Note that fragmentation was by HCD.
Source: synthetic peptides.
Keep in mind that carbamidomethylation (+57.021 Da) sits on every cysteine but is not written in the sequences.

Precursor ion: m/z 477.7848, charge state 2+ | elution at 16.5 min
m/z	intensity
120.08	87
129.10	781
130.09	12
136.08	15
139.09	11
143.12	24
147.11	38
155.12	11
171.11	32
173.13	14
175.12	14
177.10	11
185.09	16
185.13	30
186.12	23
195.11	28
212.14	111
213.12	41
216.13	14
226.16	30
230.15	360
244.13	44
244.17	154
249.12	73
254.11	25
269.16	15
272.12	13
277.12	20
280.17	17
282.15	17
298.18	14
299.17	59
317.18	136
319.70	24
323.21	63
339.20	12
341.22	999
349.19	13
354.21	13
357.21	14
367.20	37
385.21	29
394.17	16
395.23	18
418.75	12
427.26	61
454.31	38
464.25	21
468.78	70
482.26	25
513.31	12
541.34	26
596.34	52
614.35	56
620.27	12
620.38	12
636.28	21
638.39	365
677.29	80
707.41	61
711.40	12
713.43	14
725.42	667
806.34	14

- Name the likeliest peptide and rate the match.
  #1 TKSPSLPPK: very high, 99%

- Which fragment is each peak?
  y1 +K at 147.11; y2 +P at 244.17; y3 +P at 341.22; y4 +L at 454.31; y5 +S at 541.34; y6 +P at 638.39; y6++ at 319.70; y7 +S at 725.42; y8++ +K at 427.26; b2 +TK at 230.15; b3 +S at 317.18; b6 +PSL at 614.35; b7 +P at 711.40; y1-H2O at 129.10; y1-NH3 at 130.09; y2-H2O at 226.16; y3-H2O at 323.21; y6-H2O at 620.38; y7-H2O at 707.41; y7-H2O++ at 354.21; y8-NH3++ at 418.75; b2-H2O at 212.14; b2-NH3 at 213.12; b3-H2O at 299.17; b6-H2O at 596.34; prec-H2O++ at 468.78; internal SP at 185.09; internal PP at 195.11; internal KS at 216.13; internal SPS-H2O at 254.11; internal SPS at 272.12; internal PSL-H2O at 280.17; internal PSL at 298.18; internal SPSL at 385.21; internal PSLP at 395.23

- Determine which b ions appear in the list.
  b2, b3, b6 and b7.

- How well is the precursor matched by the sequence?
  Theory gives m/z 477.7846; the error is then +0.5 ppm.

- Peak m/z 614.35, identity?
  The ion observed at m/z 614.35 is b6. It represents the first 6 residues (TKSPSL), charge 1+.